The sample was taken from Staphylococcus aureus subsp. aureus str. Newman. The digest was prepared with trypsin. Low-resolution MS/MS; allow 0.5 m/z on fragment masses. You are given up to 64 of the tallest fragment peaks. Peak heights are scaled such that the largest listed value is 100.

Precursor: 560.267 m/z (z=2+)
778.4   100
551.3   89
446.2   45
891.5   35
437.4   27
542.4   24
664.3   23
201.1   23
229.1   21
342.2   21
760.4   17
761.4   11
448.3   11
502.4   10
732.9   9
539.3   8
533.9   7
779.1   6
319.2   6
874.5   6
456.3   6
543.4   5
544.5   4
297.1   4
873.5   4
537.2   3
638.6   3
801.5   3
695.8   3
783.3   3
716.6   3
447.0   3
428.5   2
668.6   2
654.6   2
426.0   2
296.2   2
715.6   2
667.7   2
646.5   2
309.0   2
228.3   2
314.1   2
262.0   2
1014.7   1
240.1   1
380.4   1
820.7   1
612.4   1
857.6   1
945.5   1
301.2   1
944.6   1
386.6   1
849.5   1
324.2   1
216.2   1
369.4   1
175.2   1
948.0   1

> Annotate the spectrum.
175.2 is y1 | 319.2 is y3 | 448.3 is y4 | 664.3 is y6 | 778.4 is y7 | 891.5 is y8 | 446.2 is y8^2+ | 229.1 is b2 | 342.2 is b3 | 456.3 is b4 | 801.5 is b7 | 760.4 is y7-18 | 873.5 is y8-18 | 874.5 is y8-17 | 437.4 is y8-18^2+ | 539.3 is b5-18 | 783.3 is b7-18 | 201.1 is a2 | 551.3 is prec-18^2+

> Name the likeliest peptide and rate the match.
DLINTDEGSR
Estimated probability: 0.99

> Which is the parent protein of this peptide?
Aminopeptidase PepS (pepS, A0A0H3K9D2), residues 309 to 318.

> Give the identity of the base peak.
m/z 778.4 is labelled y7, which refers to the last 7 residues (NTDEGSR), charge 1+.

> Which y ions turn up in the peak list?
y1, y3, y4, y6, y7 and y8.